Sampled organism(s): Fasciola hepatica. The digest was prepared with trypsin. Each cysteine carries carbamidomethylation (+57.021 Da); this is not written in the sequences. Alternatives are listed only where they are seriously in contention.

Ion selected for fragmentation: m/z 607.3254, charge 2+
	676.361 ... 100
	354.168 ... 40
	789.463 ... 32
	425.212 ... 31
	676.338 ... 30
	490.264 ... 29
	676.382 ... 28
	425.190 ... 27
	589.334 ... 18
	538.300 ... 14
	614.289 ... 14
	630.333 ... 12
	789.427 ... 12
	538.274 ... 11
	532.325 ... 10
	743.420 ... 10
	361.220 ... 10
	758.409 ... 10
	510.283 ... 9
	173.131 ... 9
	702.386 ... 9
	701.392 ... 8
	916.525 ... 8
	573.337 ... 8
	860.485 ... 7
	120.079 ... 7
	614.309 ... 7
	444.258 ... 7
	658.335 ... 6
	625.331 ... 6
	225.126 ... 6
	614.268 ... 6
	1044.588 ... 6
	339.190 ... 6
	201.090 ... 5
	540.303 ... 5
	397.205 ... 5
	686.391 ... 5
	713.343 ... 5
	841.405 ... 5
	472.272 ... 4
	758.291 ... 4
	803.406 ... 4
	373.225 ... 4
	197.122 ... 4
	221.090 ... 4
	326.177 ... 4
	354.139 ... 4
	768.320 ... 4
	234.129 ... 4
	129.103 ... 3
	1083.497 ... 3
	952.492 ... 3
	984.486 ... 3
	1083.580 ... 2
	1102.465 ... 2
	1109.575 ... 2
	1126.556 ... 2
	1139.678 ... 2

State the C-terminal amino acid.
R = arginine.

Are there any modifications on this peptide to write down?
Yes. On the peptide: cyclisation to pyroglutamate on the N-terminus.

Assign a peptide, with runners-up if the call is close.
1. (pyro)-QIEAISVESVR - 99%

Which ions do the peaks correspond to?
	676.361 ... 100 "y6"
	354.168 ... 40 "b3"
	789.463 ... 32 "y7"
	425.212 ... 31 "b4"
	676.338 ... 30 "n/a"
	490.264 ... 29 "y4"
	676.382 ... 28 "n/a"
	425.190 ... 27 "n/a"
	589.334 ... 18 "y5"
	538.300 ... 14 "b5"
	614.289 ... 14 "n/a"
	630.333 ... 12 "n/a"
	789.427 ... 12 "n/a"
	538.274 ... 11 "n/a"
	532.325 ... 10 "n/a"
	743.420 ... 10 "n/a"
	361.220 ... 10 "y3"
	758.409 ... 10 "n/a"
	510.283 ... 9 "n/a"
	173.131 ... 9 "n/a"
	702.386 ... 9 "n/a"
	701.392 ... 8 "n/a"
	916.525 ... 8 "n/a"
	573.337 ... 8 "n/a"
	860.485 ... 7 "y8"
	120.079 ... 7 "n/a"
	614.309 ... 7 "n/a"
	444.258 ... 7 "n/a"
	658.335 ... 6 "n/a"
	625.331 ... 6 "b6"
	225.126 ... 6 "b2"
	614.268 ... 6 "n/a"
	1044.588 ... 6 "n/a"
	339.190 ... 6 "n/a"
	201.090 ... 5 "n/a"
	540.303 ... 5 "n/a"
	397.205 ... 5 "n/a"
	686.391 ... 5 "n/a"
	713.343 ... 5 "n/a"
	841.405 ... 5 "n/a"
	472.272 ... 4 "n/a"
	758.291 ... 4 "n/a"
	803.406 ... 4 "n/a"
	373.225 ... 4 "n/a"
	197.122 ... 4 "n/a"
	221.090 ... 4 "n/a"
	326.177 ... 4 "a3"
	354.139 ... 4 "n/a"
	768.320 ... 4 "n/a"
	234.129 ... 4 "n/a"
	129.103 ... 3 "n/a"
	1083.497 ... 3 "n/a"
	952.492 ... 3 "n/a"
	984.486 ... 3 "n/a"
	1083.580 ... 2 "n/a"
	1102.465 ... 2 "n/a"
	1109.575 ... 2 "n/a"
	1126.556 ... 2 "n/a"
	1139.678 ... 2 "n/a"

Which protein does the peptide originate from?
Niemann-Pick C1 protein (D915_000724, A0A4E0RLU6), residues 352 to 362.

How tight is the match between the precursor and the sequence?
+1.0 ppm, based on a calculated m/z of 607.3248.